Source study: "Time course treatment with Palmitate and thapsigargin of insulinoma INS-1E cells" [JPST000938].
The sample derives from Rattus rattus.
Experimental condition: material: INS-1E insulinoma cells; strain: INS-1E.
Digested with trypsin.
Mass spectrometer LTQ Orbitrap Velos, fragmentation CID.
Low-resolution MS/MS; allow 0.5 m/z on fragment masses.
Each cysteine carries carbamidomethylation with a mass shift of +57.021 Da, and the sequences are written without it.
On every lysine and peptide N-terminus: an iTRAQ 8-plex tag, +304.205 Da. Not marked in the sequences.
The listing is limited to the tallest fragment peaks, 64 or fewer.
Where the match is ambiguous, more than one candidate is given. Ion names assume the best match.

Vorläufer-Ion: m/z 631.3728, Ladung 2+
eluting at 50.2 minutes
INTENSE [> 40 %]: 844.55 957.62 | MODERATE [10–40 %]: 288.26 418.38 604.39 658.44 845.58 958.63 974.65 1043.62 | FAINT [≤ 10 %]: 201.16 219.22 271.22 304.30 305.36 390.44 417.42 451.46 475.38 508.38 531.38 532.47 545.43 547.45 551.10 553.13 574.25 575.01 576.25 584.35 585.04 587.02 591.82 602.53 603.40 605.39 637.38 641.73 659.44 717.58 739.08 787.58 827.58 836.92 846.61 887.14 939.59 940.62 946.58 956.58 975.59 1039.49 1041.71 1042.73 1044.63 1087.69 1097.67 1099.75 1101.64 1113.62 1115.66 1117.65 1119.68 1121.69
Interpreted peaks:
| m/z | ion |
|---|---|
| 288.26 | y2 |
| 417.42 | y3 |
| 545.43 | y4 |
| 658.44 | y5 |
| 787.58 | y6 |
| 844.55 | y7 |
| 418.38 | b1 |
| 475.38 | b2 |
| 604.39 | b3 |
| 717.58 | b4 |
| 974.65 | b6 |
| 1087.69 | b7 |
| 271.22 | y2-NH3 |
| 956.58 | b6-H2O |
| 957.62 | b6-NH3 |
| 390.44 | a1 |
| 946.58 | a6 |
| 605.39 | b3 isotope |
| 659.44 | y5 isotope |
| 958.63 | b6-NH3 isotope |
| 975.59 | b6 isotope |
Best hit: LGELQELR
Est. probability: 0.99
Chemical formula: C48[13C]7H96N15[15N]O17
Precursor mass error: -2.7 ppm
Explained intensity: 68%
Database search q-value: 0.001
Order taken from the database: none